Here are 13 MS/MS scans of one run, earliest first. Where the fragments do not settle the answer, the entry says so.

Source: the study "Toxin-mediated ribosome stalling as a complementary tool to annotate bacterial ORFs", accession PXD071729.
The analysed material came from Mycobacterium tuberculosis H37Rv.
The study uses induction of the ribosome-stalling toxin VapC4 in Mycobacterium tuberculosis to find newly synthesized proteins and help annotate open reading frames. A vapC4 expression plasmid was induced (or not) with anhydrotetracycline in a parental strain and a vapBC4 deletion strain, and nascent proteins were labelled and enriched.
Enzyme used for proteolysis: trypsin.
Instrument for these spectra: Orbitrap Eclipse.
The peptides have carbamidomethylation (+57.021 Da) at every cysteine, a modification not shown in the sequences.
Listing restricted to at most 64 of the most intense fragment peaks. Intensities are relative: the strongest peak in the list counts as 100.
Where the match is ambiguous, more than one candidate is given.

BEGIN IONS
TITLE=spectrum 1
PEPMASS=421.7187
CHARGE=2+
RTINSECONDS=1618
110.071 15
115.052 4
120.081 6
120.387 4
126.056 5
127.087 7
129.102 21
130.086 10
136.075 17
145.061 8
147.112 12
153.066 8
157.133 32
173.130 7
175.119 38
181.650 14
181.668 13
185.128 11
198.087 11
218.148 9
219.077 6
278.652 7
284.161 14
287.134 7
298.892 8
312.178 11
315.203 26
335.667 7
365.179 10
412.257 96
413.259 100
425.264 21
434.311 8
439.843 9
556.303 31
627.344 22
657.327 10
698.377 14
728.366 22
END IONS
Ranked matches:
1. GSAAMLHR	very high, 99%
Chemical formula: C34H59N13O10S; Explained intensity: 27%; Cleavages seen: 6 of 7; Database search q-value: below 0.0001; Protein match: Uncharacterized protein (Rv1676, O53923); Species: Mycobacterium tuberculosis; Residues the ladder does not order: G1-S2
Fragment annotation:
immonium H	110.071
b2	145.061
y1	175.119
b3-H2O	198.087
y4++	278.652
b4	287.134
y2	312.178
y3	425.264
y4	556.303
y5	627.344
y6	698.377

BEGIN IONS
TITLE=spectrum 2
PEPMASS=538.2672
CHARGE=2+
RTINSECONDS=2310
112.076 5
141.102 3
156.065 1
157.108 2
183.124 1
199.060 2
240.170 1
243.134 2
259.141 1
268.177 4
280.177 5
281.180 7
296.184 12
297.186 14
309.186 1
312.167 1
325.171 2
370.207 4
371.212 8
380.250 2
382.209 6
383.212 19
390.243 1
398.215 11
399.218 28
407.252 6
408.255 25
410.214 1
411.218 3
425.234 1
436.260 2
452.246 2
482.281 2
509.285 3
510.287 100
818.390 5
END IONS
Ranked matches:
1. ASVGDDELAAK	low, 60%
Fragment annotation:
y8	818.390

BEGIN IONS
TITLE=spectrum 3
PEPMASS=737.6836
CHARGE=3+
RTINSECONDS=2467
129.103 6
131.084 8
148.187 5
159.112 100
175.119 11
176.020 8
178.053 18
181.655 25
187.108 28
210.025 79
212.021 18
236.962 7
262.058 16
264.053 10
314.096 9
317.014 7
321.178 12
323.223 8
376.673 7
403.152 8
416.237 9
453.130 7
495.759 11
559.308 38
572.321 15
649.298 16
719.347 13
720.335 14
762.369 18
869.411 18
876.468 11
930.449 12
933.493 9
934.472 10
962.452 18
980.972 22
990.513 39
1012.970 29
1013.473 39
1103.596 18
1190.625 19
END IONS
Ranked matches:
1. SVTGEDVDM(+15.99)ASLGGPETHHKK	high, 90%
Chemical formula: C91H147N27O35S; Explained intensity: 51%; Cleavages seen: 9 of 20; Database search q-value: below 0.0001; Protein match: Biotin-dependent acetyl-/propionyl-coenzyme A carboxylase beta6 subunit (accD6, P9WQH5); Species: Mycobacterium tuberculosis; Residues the ladder does not order: S1-V2, G4-E5, D6-V7, D8-A10, P15-K21
Fragment annotation:
y1-H2O	129.103
a2	159.112
b2	187.108
y9++	495.759
y14++	762.369
y16++	869.411
y7	876.468
y18-CH4SO++	930.449
y8	933.493
y18++	962.452
y19-CH4SO++	980.972
y9	990.513
y19++	1012.970
y19++ isotope	1013.473
y10	1103.596
y11	1190.625

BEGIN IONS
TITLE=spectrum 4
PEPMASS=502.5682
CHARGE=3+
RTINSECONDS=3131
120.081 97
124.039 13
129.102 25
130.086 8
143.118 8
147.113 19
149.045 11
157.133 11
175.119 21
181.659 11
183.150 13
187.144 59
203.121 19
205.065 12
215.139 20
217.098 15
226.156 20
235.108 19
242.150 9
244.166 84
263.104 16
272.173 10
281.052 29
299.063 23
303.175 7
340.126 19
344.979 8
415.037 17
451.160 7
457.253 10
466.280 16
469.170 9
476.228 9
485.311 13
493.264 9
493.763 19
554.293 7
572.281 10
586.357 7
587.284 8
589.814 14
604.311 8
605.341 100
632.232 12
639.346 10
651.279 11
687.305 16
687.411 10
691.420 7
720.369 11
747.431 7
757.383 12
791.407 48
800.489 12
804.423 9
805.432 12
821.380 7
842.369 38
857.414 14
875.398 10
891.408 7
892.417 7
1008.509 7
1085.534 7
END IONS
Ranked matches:
1. FDGTPLYEHSDPK	high, 90%
Chemical formula: C68H96N16O23; Explained intensity: 29%; Cleavages seen: 5 of 12; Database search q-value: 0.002; Protein match: 1,4-alpha-glucan branching enzyme GlgB (glgB, P9WN45); Species: Mycobacterium tuberculosis; Residues the ladder does not order: F1-D2, G3-T4, P5-L6, Y7-D11
Fragment annotation:
immonium F	120.081
y1-H2O	129.102
y1-NH3	130.086
y1	147.113
y2-H2O	226.156
a2	235.108
y2	244.166
b2	263.104
internal HSD	340.126
internal EHSD	469.170
y7	875.398
y9	1085.534
Likely also present: GM(+15.99)LTTPQLK, 2+, precursor 502.78. Ions: b2 205.065, y4 485.311, y5 586.357, y6 687.411, y7 800.489

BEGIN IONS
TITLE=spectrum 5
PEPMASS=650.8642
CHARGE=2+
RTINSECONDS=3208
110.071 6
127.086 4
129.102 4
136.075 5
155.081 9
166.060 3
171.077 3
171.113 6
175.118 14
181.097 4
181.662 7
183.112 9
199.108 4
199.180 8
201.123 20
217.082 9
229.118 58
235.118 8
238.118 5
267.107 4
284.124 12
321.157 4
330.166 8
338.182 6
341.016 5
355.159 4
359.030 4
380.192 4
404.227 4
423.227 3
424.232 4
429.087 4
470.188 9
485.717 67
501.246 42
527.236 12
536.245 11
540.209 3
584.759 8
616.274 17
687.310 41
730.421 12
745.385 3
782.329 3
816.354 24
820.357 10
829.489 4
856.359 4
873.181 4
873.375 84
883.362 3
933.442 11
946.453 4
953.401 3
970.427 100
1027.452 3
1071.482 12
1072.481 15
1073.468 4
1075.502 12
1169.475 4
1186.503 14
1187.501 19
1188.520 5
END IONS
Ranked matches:
1. LDDKVAVITGGGR	high, 90%
Chemical formula: C55H97N17O19; Explained intensity: 13%; Cleavages seen: 4 of 12; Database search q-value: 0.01; Protein match: Uncharacterized oxidoreductase Rv0927c (Rv0927c, P9WGQ5); Species: Mycobacterium tuberculosis; Residues the ladder does not order: L1-D2, D3-K4, A6-G12
Fragment annotation:
y1	175.118
a2	201.123
b2	229.118
y8	730.421
y9	829.489
Likely also present: IDTPGEADYYR, 2+, precursor 650.30. Ions: b3 330.166, y2 338.182, y3 501.246, y4 616.274, y5 687.310, y6 816.354, y7 873.375, y8 970.427, y10 1186.503

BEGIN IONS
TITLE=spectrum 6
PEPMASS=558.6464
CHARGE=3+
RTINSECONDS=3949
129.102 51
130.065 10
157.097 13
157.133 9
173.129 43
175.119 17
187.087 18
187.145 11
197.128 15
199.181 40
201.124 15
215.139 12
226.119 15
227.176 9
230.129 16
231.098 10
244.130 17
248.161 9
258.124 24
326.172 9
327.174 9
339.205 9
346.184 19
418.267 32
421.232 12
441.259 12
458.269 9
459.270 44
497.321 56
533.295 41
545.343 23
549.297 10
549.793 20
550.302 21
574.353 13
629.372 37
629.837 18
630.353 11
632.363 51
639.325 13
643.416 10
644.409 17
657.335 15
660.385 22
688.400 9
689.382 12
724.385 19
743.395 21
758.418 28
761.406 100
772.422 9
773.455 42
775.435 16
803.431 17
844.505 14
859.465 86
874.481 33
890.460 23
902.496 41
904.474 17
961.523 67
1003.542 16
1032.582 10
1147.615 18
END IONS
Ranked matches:
1. ILSGGVDSTALYPPKR	very high, 99%
Chemical formula: C75H124N20O23; Explained intensity: 14%; Cleavages seen: 7 of 15; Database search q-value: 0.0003; Protein match: Transcription termination factor Rho (rho, P9WHF3); Species: Mycobacterium tuberculosis; Residues the ladder does not order: S3-V6, S8-T9, A10-L11, P13-K15
Fragment annotation:
y1	175.119
a2	199.181
b2	227.176
y4	497.321
y5	660.385
y14++	724.385
y7	844.505
y9	1032.582
y10	1147.615
Likely also present: GGLDSGTLLER, 2+, precursor 559.30. Ions: y6 688.400, y7 775.435, y8 890.460, y9 1003.542

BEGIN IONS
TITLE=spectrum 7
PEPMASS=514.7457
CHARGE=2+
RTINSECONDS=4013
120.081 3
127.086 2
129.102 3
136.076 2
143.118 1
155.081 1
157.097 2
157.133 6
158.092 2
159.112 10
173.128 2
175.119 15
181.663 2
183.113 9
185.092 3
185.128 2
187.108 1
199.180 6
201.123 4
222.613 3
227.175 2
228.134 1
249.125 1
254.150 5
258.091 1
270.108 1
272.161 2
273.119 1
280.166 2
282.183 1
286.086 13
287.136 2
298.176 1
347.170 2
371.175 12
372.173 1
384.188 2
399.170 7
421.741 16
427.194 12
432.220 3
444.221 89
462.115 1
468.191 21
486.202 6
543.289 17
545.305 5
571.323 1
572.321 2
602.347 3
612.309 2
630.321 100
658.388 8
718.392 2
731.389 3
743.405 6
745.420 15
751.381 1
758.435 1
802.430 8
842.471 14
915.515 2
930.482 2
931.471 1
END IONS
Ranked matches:
1. MQPEVPGDR	low, 50%
2. MQPEPVGDR	very low, 25%
The peaks leave doubt about the order of one residue pair.
Fragment annotation for the leading candidate:
y1-NH3	158.092
y1	175.119
y4++	222.613
internal VPG	254.150
internal PGD	270.108
y2-NH3	273.119
y3	347.170
y4-NH3	427.194
y4	444.221
b4-H2O	468.191
b4	486.202
y5	543.289
y7-H2O	751.381

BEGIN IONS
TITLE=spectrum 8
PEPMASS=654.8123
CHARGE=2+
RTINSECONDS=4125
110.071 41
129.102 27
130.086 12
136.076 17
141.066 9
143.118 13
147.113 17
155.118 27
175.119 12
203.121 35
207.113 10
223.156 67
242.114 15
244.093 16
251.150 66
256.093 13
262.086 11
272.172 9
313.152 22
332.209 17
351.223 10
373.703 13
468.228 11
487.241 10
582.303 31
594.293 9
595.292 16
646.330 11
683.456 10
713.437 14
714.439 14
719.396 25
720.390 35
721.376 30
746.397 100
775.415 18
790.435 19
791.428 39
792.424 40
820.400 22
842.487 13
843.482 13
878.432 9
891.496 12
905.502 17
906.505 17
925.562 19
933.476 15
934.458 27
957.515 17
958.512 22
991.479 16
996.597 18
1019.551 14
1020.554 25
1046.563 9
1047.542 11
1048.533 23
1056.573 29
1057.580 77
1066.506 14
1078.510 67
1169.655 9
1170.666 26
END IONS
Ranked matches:
1. VMSGGMPAAAFGGR	high, 90%
Chemical formula: C55H89N17O16S2; Explained intensity: 19%; Cleavages seen: 5 of 13; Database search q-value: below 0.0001; Protein match: Glutamate-1-semialdehyde 2,1-aminomutase (hemL, P9WMN9); Species: Mycobacterium tuberculosis; Residues the ladder does not order: V1-M2, G5-M6, P7-G13
Fragment annotation:
y1	175.119
a2	203.121
y8++	373.703
y8	746.397
y10	934.458
y11	991.479
y12	1078.510

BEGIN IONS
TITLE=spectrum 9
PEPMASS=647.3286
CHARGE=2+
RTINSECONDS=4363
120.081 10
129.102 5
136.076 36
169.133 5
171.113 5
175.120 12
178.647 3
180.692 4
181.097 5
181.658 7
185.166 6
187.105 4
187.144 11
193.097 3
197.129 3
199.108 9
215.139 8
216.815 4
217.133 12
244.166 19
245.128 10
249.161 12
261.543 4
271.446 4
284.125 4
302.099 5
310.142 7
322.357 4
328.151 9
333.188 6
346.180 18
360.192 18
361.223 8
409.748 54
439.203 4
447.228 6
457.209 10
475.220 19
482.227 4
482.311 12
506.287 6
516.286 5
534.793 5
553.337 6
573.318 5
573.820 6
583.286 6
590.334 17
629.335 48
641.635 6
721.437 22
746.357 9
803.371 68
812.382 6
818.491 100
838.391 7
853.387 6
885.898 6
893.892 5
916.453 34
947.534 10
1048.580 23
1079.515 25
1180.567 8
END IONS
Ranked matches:
1. LTYLGYSYGTR	very high, 99%
Chemical formula: C60H88N14O18; Explained intensity: 30%; Cleavages seen: 8 of 10; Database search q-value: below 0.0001; Protein match: Serine protease Hip1 (hip1, P9WHR3); Species: Mycobacterium tuberculosis; Residues the ladder does not order: S7-Y8, G9-T10
Fragment annotation:
immonium Y	136.076
y1	175.120
a2	187.144
b2-H2O	197.129
b2	215.139
y3	333.188
b3-H2O	360.192
y5	583.286
y6	746.357
y7	803.371
y8	916.453
y9	1079.515
y10	1180.567
Likely also present: FPTEPPAAPLPR, 2+, precursor 646.85. Ions: b2 245.128, b3 346.180, b4 475.220, y4 482.311, y7 721.437, y8 818.491, y9 947.534, y10 1048.580

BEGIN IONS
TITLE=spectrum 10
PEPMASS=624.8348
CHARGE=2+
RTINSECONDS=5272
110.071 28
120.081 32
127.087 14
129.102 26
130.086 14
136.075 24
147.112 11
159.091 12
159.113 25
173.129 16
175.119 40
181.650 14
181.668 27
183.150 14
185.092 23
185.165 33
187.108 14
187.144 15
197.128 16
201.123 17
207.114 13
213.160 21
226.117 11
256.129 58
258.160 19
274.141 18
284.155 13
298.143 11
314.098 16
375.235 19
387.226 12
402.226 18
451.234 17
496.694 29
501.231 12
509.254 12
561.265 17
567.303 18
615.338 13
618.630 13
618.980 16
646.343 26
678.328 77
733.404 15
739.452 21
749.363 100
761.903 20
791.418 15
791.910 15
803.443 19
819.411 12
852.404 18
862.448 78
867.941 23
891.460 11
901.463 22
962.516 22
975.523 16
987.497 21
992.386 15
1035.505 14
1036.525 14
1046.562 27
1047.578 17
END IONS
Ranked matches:
1. TTALLAGMDSIR	very high, 99%
Chemical formula: C52H93N15O18S; Explained intensity: 33%; Cleavages seen: 7 of 11; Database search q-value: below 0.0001; Protein match: Aspartate--tRNA(Asp/Asn) ligase (aspS, P9WFW3); Species: Mycobacterium tuberculosis; Residues the ladder does not order: G7-D9, S10-I11
Fragment annotation:
y1	175.119
b2-H2O	185.092
b3-H2O	256.129
b3	274.141
y3	375.235
b4	387.226
y6	678.328
y7	749.363
y8	862.448
y9	975.523
y10	1046.562

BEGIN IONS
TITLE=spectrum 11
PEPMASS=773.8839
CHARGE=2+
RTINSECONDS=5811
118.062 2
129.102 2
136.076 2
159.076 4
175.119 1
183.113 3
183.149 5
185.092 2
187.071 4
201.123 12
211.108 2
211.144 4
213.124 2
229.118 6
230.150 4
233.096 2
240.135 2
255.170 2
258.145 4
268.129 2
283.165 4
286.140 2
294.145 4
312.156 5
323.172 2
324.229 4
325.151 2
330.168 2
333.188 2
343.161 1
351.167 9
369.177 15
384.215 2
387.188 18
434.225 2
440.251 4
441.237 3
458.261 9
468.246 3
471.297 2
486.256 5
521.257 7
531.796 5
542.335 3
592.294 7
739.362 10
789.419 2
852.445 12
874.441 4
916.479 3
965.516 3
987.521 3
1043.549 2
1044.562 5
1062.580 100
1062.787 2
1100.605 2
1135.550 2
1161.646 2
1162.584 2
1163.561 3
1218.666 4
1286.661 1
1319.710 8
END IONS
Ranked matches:
1. EMGELLNENAIWK	high, 90%
Chemical formula: C68H107N17O22S; Explained intensity: 5%; Cleavages seen: 5 of 12; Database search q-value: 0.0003; Protein match: NADH-quinone oxidoreductase subunit D (nuoD, P9WJH5); Species: Mycobacterium tuberculosis; Residues the ladder does not order: E1-M2, G3-E4, N7-I11, W12-K13
Fragment annotation:
y1-H2O	129.102
a2	233.096
y2	333.188
y7	874.441
y8	987.521
y9	1100.605
y11	1286.661
Likely also present: EVTGVPILFASTGEK, 2+, precursor 774.42. Ions: b2 229.118, b4 387.188, y4 434.225, b5 486.256, y5 521.257, y6 592.294, y7 739.362, y8 852.445, y10 1062.580, y11 1161.646, y12 1218.666, y13 1319.710

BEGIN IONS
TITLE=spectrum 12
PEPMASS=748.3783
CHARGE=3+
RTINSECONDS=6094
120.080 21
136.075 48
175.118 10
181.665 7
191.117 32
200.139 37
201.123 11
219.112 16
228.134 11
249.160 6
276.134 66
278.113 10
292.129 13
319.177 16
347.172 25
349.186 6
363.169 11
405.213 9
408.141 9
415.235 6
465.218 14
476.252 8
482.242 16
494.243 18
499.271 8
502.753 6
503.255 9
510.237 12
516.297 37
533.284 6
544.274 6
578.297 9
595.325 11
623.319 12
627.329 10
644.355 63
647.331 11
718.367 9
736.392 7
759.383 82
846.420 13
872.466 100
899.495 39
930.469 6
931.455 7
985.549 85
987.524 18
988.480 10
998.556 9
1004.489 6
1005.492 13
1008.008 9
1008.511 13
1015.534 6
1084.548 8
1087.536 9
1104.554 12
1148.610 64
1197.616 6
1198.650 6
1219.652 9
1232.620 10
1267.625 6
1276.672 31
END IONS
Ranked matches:
1. VESFDIFAHLGGGGPSGQAGALR	low, 60%
Fragment annotation:
immonium F	120.080
y1	175.118
a2	201.123
y21++	1008.008
y21++ isotope	1008.511
y13	1084.548
y14	1197.616
Likely also present: AFGAYLIDQPLMR, 2+, precursor 747.89. Ions: b2 219.112, b3 276.134, b4 347.172, b5 510.237, y4 516.297, b6 623.319, y5 644.355, y6 759.383, y7 872.466, y8 985.549, y9 1148.610, y10 1219.652, y11 1276.672

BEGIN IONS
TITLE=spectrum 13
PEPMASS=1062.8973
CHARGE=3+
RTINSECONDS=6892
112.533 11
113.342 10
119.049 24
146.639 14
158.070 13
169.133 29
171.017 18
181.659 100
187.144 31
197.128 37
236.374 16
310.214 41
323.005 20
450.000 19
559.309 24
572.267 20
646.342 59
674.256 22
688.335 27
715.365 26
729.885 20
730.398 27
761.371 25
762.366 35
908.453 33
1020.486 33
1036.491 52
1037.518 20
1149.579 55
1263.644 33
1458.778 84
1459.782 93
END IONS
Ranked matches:
1. TINAGFQLADGQTVGIAAPVIIQFDSPISDK	low, 60%
Fragment annotation:
a2	187.144
b2-H2O	197.128
internal PVI	310.214
y5	559.309
y6	646.342
y13++	729.885
y7	761.371
y8	908.453
y9	1036.491
y10	1149.579
y13	1458.778
y13 isotope	1459.782